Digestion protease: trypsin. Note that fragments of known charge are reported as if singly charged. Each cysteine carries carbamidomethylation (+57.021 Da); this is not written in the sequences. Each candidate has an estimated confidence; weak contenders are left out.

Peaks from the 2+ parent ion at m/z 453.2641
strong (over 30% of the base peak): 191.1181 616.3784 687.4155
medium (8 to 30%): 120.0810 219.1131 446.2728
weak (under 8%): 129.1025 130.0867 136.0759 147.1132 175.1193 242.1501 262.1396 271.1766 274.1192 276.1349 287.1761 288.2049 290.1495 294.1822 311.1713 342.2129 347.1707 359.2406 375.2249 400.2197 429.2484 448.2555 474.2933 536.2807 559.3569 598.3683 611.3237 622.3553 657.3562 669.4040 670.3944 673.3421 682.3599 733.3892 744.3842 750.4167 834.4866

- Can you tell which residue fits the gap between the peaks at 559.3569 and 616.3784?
  The gap equals 57.0215 and corresponds to glycine (G), which has a residue mass of 57.0215.

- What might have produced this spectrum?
    AFAGLSALR | very high

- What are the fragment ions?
  175.1193 = y1, 288.2049 = y2, 359.2406 = y3, 446.2728 = y4, 559.3569 = y5, 616.3784 = y6, 687.4155 = y7, 834.4866 = y8, 219.1131 = b2, 290.1495 = b3, 347.1707 = b4, 271.1766 = y2-NH3, 342.2129 = y3-NH3, 429.2484 = y4-NH3, 598.3683 = y6-H2O, 669.4040 = y7-H2O, 670.3944 = y7-NH3, 191.1181 = a2, 242.1501 = AGL internal, 276.1349 = FAG internal, 120.0810 = F immonium

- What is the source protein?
  Leucine-rich repeat neuronal protein 1-like (LOC118273326, A0A9R0DTH1, Spodoptera frugiperda), residues 227 to 235 (other genes whose proteins hold it: 3).

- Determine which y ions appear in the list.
  y1, y2, y3, y4, y5, y6, y7 and y8.